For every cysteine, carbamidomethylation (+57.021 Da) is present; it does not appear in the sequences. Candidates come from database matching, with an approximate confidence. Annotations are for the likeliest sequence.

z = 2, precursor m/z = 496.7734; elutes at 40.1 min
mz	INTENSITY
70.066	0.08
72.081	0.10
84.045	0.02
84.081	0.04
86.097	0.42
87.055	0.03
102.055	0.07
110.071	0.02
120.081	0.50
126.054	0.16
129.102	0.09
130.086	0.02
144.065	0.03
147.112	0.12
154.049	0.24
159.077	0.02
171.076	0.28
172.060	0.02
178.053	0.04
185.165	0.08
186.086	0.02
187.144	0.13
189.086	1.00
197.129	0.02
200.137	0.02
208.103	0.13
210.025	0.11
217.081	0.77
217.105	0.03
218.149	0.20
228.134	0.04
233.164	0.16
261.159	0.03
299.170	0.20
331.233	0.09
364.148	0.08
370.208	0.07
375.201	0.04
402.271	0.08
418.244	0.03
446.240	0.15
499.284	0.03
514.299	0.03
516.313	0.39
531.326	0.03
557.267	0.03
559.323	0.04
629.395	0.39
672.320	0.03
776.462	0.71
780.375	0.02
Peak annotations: 147.112 (y(1) +K), 218.149 (y(2) +A), 331.233 (y(3) +L), 402.271 (y(4) +A), 516.313 (y(5) +N), 629.395 (y(6) +L), 776.462 (y(7) +F), 217.081 (b(2) +SE), 364.148 (b(3) +F), 129.102 (y(1)-H2O), 130.086 (y(1)-NH3), 200.137 (y(2)-H2O), 499.284 (y(5)-NH3), 189.086 (a(2)), 186.086 (internal NA), 228.134 (internal LN), 233.164 (internal FL-CO), 261.159 (internal FL), 299.170 (internal LNA), 370.208 (internal NALA), 375.201 (internal FLN), 446.240 (internal FLNA), 84.045 (Imm-E-H2O), 84.081 (Imm-K-NH3), 86.097 (Imm-L/I), 87.055 (Imm-N), 102.055 (Imm-E), 120.081 (Imm-F)
First choice: SEFLNALAK
Reliability: 0.99
Modifications: none | Mass error: -1.6 ppm | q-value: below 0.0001 | Protein match: Small ribosomal subunit protein bS1 (rpsA, A0A9R0UBF5) | Position in protein: 207-215 | Residues whose order the peaks leave open: S1-E2

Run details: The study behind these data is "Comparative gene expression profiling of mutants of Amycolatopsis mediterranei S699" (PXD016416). Organism: Amycolatopsis mediterranei S699. Sample conditions: material: cells. Enzyme: trypsin. The instrument was Q Exactive.